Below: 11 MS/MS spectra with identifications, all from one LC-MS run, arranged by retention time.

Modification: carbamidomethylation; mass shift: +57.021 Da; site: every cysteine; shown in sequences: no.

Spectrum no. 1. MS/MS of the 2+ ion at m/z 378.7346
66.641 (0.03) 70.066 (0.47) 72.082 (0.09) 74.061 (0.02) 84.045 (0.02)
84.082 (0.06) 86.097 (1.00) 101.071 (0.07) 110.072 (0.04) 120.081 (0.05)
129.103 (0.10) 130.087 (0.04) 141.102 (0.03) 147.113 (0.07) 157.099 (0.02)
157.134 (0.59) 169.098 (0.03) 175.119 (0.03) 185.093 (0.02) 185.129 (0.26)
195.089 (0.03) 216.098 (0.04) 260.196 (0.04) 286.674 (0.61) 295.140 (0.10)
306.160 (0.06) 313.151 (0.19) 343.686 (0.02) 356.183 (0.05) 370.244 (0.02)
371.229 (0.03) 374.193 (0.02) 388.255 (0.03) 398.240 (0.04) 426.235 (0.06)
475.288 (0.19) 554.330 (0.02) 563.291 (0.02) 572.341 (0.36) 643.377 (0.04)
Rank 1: LAPSQIK
Probability correct: 0.99
Assigned peaks:
mz,ion
70.066,immonium P
84.045,immonium Q-17
84.082,immonium K-17
86.097,immonium L/I
101.071,immonium Q
129.103,y1-18
130.087,y1-17
141.102,int AP-28
147.113,y1
157.099,int PS-28
157.134,a2
169.098,int AP
185.093,int PS
185.129,b2
216.098,int SQ
260.196,y2
286.674,y5(2+)
295.140,int PSQ-18
313.151,int PSQ
370.244,y3-18
371.229,y3-17
388.255,y3
426.235,int PSQI
475.288,y4
554.330,y5-18
572.341,y5
643.377,y6

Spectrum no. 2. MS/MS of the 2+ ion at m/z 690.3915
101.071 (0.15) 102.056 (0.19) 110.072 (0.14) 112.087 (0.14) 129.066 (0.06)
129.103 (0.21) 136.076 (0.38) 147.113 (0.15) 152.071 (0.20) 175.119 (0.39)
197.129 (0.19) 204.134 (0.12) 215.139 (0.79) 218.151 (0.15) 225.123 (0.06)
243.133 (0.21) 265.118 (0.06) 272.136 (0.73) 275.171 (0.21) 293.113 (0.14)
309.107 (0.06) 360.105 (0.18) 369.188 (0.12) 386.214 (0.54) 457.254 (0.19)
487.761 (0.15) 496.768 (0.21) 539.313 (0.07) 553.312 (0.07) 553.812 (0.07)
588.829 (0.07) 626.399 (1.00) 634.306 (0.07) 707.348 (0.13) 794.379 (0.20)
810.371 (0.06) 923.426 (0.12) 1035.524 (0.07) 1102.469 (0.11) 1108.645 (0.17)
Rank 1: RDGLVHVSQIAGK
Probability correct: 0.90
Assigned peaks:
mz,ion
101.071,immonium Q
110.072,immonium H
112.087,immonium R-17
129.103,y1-18
147.113,y1
204.134,y2
272.136,b2
275.171,y3
487.761,b9-18(2+)
496.768,b9(2+)
553.312,b10(2+)
553.812,b10(2+)+i
588.829,b11(2+)
1108.645,y11

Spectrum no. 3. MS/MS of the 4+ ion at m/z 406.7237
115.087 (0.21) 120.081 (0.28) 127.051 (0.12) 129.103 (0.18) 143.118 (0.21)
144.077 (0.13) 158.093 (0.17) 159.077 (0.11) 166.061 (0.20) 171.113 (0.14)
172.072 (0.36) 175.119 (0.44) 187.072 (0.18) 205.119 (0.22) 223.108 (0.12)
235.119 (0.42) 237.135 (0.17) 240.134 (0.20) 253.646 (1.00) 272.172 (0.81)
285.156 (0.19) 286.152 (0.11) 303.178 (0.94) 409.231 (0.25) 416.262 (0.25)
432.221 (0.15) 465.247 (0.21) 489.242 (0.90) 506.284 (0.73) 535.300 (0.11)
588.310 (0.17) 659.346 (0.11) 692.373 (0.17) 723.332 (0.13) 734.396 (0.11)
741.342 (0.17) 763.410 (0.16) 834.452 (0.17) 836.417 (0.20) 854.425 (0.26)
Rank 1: NGLAAGAVHVIDPHPR
Probability correct: 0.99
Assigned peaks:
mz,ion
143.118,int GL-28
144.077,a2
158.093,y1-17
171.113,int GL
172.072,b2
175.119,y1
205.119,y3(2+)
235.119,int PH
237.135,int VH
253.646,y4(2+)
272.172,y2
285.156,b3
409.231,y3
465.247,int HVID
506.284,y4
535.300,y9(2+)
734.396,y6
Probable co-eluting peptide: EKPAEGEIIAVGEGAR/4 at m/z 407.22, with y3 303.178, y4 432.221, y5 489.242, y6 588.310, y7 659.346, b7 741.342, b8 854.425

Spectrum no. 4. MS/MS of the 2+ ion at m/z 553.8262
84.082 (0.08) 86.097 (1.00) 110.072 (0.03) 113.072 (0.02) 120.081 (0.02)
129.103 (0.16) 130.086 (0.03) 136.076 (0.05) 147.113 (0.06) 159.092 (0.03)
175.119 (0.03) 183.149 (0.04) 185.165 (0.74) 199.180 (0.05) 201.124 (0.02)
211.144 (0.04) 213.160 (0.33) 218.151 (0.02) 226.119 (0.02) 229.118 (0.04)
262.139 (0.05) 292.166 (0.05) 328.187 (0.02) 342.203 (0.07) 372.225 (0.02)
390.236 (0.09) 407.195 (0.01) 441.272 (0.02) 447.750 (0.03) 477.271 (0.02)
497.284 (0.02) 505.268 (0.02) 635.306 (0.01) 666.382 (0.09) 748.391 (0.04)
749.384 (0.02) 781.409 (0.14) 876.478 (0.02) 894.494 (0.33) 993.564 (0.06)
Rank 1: IVLDLYKDK
Probability correct: 0.99
Assigned peaks:
mz,ion
84.082,immonium K-17
86.097,immonium L/I
129.103,y1-18
130.086,y1-17
136.076,immonium Y
147.113,y1
185.165,a2
201.124,int LD-28
213.160,b2
229.118,int LD
262.139,y2
292.166,int YK
328.187,int VLD
342.203,int LDL
372.225,y3-18
390.236,y3
407.195,int YKD
441.272,b4
447.750,y7(2+)
497.284,y8(2+)
505.268,int LDLY
666.382,y5
781.409,y6
876.478,y7-18
894.494,y7
993.564,y8

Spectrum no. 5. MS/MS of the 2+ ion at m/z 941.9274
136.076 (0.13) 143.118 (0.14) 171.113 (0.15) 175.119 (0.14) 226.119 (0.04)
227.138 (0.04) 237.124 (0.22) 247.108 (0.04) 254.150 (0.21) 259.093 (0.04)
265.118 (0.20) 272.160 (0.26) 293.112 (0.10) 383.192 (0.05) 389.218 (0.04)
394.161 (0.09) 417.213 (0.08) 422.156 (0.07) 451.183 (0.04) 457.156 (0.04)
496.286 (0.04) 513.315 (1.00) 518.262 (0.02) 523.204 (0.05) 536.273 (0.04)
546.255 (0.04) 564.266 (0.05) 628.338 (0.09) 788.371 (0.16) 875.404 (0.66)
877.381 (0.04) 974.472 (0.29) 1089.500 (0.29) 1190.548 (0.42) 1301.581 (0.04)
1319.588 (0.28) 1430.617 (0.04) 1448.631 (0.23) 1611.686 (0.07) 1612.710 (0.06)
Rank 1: GITYEETDVSCDPQLR
Probability correct: 0.99
Assigned peaks:
mz,ion
136.076,immonium Y
143.118,a2
171.113,b2
175.119,y1
226.119,int PQ
237.124,int TY-28
247.108,int TY-18
254.150,b3-18
259.093,int EE
265.118,int TY
272.160,b3
293.112,int YE
394.161,int TYE
417.213,b4-18
422.156,int YEE
496.286,y4-17
513.315,y4
523.204,int TYEE
536.273,a5
546.255,b5-18
564.266,b5
628.338,y5
788.371,y6
875.404,y7
974.472,y8
1089.500,y9
1190.548,y10
1301.581,y11-18
1319.588,y11
1430.617,y12-18
1448.631,y12
1611.686,y13

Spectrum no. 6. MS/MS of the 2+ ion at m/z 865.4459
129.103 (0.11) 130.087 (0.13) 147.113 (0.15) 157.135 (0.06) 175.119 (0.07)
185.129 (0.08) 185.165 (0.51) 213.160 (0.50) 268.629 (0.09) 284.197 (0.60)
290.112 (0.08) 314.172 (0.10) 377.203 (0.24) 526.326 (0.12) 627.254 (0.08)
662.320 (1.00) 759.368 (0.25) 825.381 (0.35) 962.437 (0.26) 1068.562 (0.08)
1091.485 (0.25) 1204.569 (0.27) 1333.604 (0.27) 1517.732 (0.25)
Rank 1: LVALEIEHYPGMTEK
Probability correct: 0.99
Assigned peaks:
mz,ion
129.103,y1-18
130.087,y1-17
147.113,y1
157.135,int AL-28
185.129,int AL
185.165,a2
213.160,b2
284.197,b3
314.172,int ALE
377.203,y3
526.326,b5
662.320,y6
759.368,y13(2+)
825.381,y7
962.437,y8
1068.562,b9
1091.485,y9
1204.569,y10
1333.604,y11
1517.732,y13

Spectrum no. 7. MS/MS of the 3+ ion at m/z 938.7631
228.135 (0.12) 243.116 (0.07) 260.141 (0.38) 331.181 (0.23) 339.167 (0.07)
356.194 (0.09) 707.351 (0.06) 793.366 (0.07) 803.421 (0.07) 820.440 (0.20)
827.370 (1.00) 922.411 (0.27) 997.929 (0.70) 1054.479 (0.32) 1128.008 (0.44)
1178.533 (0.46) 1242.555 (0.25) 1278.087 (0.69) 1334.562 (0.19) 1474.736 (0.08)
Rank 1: MKAQTFLPEDYRPAEDEPFMNER
Probability correct: 0.90
Assigned peaks:
mz,ion
243.116,b2-17
260.141,b2
331.181,b3
707.351,b6
793.366,y6
803.421,b7-17
820.440,b7
827.370,y13(2+)
922.411,y7
997.929,y16(2+)
1054.479,y17(2+)
1128.008,y18(2+)
1178.533,y19(2+)
1242.555,y20(2+)
1278.087,y21(2+)
1334.562,y11

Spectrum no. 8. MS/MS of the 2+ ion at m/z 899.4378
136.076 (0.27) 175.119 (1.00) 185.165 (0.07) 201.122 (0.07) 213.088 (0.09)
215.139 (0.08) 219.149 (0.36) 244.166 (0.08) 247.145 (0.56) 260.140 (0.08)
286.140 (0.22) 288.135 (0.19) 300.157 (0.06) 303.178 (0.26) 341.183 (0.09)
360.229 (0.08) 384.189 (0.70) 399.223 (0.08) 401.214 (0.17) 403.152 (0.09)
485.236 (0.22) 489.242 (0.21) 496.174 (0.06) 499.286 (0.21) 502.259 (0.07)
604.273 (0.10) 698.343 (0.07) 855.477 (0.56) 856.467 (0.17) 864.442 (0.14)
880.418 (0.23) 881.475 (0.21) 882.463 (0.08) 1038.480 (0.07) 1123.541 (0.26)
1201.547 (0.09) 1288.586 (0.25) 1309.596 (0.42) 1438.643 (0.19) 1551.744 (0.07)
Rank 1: FVIEGEGSVYIDADGAR
Probability correct: 0.99
Assigned peaks:
mz,ion
136.076,immonium Y
175.119,y1
219.149,a2
247.145,b2
300.157,int IEG
303.178,y3
360.229,b3
399.223,int VIEG
489.242,y5
604.273,y6
880.418,y8
1123.541,y11
1309.596,y13
1438.643,y14
1551.744,y15

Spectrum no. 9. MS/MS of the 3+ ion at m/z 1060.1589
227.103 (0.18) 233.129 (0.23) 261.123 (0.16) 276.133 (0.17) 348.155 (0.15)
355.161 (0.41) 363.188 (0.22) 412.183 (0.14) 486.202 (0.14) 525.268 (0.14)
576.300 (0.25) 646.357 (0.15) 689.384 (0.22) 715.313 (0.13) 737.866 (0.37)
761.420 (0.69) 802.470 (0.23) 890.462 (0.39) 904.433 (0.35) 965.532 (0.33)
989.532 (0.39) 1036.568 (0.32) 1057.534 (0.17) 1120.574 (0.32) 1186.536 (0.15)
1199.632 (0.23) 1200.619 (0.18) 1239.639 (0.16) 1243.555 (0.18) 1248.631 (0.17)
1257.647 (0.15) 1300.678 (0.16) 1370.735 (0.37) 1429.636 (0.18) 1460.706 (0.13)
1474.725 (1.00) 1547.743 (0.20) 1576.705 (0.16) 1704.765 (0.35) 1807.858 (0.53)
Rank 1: STDNSGPNKGDLGWFQPEQMVEPFAEAVK
Probability correct: 0.90
Assigned peaks:
mz,ion
227.103,int PE
276.133,int FQ
348.155,int FAE
355.161,int QPE
486.202,int PEQM
646.357,y6-18
737.866,y13(2+)
761.420,y7
890.462,y8
989.532,y9
1120.574,y10
1186.536,b12
1243.555,b13
1248.631,y11
1429.636,b14
1474.725,y13
1576.705,b15
1704.765,b16
Probable co-eluting peptide: LKEQFPDQAISIPYSCTYAYLLNVSEK/3 at m/z 1059.86, with y3 363.188, y5 576.300, y6 689.384, y7 802.470, y8 965.532, y9 1036.568, b9 1057.534, y10 1199.632, b11 1257.647, y11 1300.678, b12 1370.735, y12 1460.706, y13 1547.743, y15 1807.858

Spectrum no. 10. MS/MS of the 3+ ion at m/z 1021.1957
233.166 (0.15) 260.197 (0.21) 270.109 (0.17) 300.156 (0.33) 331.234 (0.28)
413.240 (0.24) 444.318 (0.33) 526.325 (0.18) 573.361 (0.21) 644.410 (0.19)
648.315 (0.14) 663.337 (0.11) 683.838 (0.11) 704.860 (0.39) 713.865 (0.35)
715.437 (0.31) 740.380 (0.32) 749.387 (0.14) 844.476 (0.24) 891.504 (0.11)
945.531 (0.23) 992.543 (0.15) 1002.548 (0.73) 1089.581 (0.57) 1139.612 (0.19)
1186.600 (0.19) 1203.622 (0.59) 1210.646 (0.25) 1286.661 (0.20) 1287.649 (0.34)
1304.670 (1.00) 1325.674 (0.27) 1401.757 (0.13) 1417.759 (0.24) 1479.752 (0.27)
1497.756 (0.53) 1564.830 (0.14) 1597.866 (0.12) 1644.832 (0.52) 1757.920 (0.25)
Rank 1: LADLLVEHTFADTAFITNSGTEAAELAIK
Probability correct: 0.99
Assigned peaks:
mz,ion
260.197,y2
300.156,b3
331.234,y3
413.240,b4
444.318,y4
526.325,b5
573.361,y5
663.337,b12(2+)
704.860,b13-18(2+)
713.865,b13(2+)
715.437,y7
740.380,b14-18(2+)
749.387,b14(2+)
844.476,y8
891.504,b8
945.531,y9
992.543,b9
1002.548,y10
1089.581,y11
1139.612,b10
1186.600,y12-17
1203.622,y12
1210.646,b11
1286.661,y13-18
1287.649,y13-17
1304.670,y13
1325.674,b12
1417.759,y14
1479.752,b14-18
1497.756,b14
1564.830,y15
1644.832,b15
1757.920,b16

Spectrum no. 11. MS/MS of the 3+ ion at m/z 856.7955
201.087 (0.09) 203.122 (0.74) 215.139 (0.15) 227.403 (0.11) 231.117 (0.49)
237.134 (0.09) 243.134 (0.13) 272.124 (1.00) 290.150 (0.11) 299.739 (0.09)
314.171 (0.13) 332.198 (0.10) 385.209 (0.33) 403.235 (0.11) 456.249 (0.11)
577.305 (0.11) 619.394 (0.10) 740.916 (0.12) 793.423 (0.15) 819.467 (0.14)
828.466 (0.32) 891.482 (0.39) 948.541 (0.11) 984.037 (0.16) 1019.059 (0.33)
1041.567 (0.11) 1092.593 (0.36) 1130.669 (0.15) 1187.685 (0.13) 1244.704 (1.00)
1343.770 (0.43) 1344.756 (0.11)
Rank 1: AAELFAAIAETHVGGPLTAEALFLR
Probability correct: 0.90
Assigned peaks:
mz,ion
201.087,int AE
215.139,int LT
237.134,int HV
243.134,int EL
272.124,b3
290.150,int FAA
314.171,int AEL
332.198,int LFA
385.209,b4
403.235,int LFAA
619.394,y5
740.916,y14(2+)
819.467,y7
891.482,y17(2+)
1019.059,y20(2+)
1092.593,y21(2+)
1130.669,y10
1187.685,y11
1244.704,y12
1343.770,y13

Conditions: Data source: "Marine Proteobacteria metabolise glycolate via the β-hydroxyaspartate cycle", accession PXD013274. This one is from Paracoccus denitrificans PD1222. The sample: strain: PD1222; material: cells; time: mid-exponential phase; extract: SDS lysate, tryptic peptides (SP3). The sample was digested using trypsin. Tandem mass spectra were obtained on Q Exactive.